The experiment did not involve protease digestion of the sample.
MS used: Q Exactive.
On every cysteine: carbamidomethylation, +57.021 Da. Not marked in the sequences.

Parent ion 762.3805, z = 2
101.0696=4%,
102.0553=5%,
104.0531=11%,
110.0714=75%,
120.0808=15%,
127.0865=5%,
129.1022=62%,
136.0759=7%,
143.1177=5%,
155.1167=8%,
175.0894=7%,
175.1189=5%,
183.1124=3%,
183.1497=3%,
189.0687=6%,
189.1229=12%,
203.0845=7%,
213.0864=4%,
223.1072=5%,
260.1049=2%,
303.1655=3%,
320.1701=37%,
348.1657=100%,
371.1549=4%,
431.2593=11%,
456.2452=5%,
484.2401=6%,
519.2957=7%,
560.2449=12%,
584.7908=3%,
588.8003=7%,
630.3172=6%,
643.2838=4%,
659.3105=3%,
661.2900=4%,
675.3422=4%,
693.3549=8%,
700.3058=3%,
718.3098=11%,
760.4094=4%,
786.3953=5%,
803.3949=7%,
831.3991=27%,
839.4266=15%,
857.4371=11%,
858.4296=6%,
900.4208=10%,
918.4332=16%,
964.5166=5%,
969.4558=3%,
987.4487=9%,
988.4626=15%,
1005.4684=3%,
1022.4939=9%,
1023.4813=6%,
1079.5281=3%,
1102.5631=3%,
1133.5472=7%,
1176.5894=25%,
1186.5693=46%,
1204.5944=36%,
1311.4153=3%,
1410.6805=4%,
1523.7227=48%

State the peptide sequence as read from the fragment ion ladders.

Precursor record: m/z 762.3805 | charge 2+ | neutral mass 1522.746 Da.

y ions read from the C-terminal end; the starting point is water plus a proton (19.018):
y2 189.1229: +170.1051 = a gap, perhaps A + V, or G + L/I
y3 320.1701: +131.0472 = M
y5 519.2957: +199.1256 = a gap, perhaps A + K
y7 693.3549: +174.0592 = maybe S + S
y? 964.5166: +271.1617 = residues left unassigned
y? 1079.5281: +115.0115 = D
y? 1176.5894: +97.0613 = P
From the last y ion to the whole peptide (MH+): 347.16 = residues left unassigned

Series: b; read from: N-terminus; start: a proton (1.007):
b? 348.1657: +347.1584 = residues left unassigned
b? 560.2449: +212.0792 = a gap, perhaps D + P
b? 661.2900: +101.0451 = T
b? 718.3098: +57.0198 = G
b? 831.3991: +113.0893 = L/I
b? 918.4332: +87.0341 = S
b? 1005.4684: +87.0352 = S
b? 1133.5472: +128.0788 = K
b? 1204.5944: +71.0472 = A
(MH+ - H2O) less the final b ion: 301.15 = residues left unassigned

Sequence with mass gaps: [gap 347.1584]PDTGLSSKAM[gap 170.1051]. L = Leu or Ile.

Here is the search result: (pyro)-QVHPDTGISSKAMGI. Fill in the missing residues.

The gap of 347.1584 is (pyro)-QVH, calculated 347.159.
The gap of 170.1051 is GI, calculated 170.106.
Total: 1522.745 Da calculated, 1522.746 Da from the precursor.

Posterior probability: 0.99
Ions assigned:
101.0696  imm(Q)
104.0531  imm(M)
110.0714  imm(H)
175.0894  int. AM-CO
183.1124  a2
189.0687  int. MG
189.1229  y2
203.0845  int. AM
213.0864  int. PD
260.1049  int. AMG
303.1655  int. SSK
320.1701  y3
348.1657  b3
371.1549  int. PDTG
484.2401  int. PDTGI
519.2957  y5
560.2449  b5
588.8003  y12²⁺
643.2838  b6-H2O
659.3105  b13-H2O²⁺
661.2900  b6
675.3422  y7-H2O
693.3549  y7
700.3058  b7-H2O
718.3098  b7
831.3991  b8
900.4208  b9-H2O
918.4332  b9
964.5166  y10
987.4487  b10-H2O
1005.4684  b10
1079.5281  y11
1133.5472  b11
1176.5894  y12
1186.5693  b12-H2O
1204.5944  b12